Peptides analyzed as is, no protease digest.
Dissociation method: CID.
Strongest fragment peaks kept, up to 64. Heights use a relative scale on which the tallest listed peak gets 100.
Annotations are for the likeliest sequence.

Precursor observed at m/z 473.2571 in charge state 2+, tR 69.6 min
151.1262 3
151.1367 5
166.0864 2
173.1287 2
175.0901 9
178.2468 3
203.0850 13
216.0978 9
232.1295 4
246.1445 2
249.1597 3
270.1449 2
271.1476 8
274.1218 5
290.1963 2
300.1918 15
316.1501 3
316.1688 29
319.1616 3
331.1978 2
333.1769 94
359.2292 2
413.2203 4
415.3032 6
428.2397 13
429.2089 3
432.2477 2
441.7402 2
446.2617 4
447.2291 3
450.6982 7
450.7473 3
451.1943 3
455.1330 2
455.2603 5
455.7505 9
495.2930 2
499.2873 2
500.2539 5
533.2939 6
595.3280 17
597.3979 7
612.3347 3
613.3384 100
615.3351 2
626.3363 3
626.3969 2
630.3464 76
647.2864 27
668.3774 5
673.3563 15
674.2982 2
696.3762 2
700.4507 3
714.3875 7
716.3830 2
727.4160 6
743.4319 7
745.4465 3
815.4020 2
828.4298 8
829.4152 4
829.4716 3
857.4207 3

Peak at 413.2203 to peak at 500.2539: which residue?
The distance between the peaks is 87.0336, which fits the residue mass of serine (S), 87.0320.

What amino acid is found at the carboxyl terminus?
Residue: valine (V).

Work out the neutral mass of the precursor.
944.500 Da, the result of (m/z minus 1.00728) times 2.

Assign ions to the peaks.
175.09 (a2); 203.09 (b2); 216.10 (int(TN)); 232.13 (y2); 316.15 (y3-NH3); 316.17 (b3); 333.18 (y3); 413.22 (b4); 446.26 (y4); 500.25 (b5); 533.29 (y5); 595.33 (b6-H2O); 612.33 (y6-H2O); 613.34 (b6); 630.35 (y6); 696.38 (b7-H2O); 714.39 (b7); 743.43 (y7); 828.43 (b8)

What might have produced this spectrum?
- AMLPSITNV (99%)

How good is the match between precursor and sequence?
Calculation gives m/z 473.2573, hence an error of -0.5 ppm.

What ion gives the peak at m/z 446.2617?
At m/z 446.2617: y4, corresponding to the last 4 residues (ITNV), charge 1+.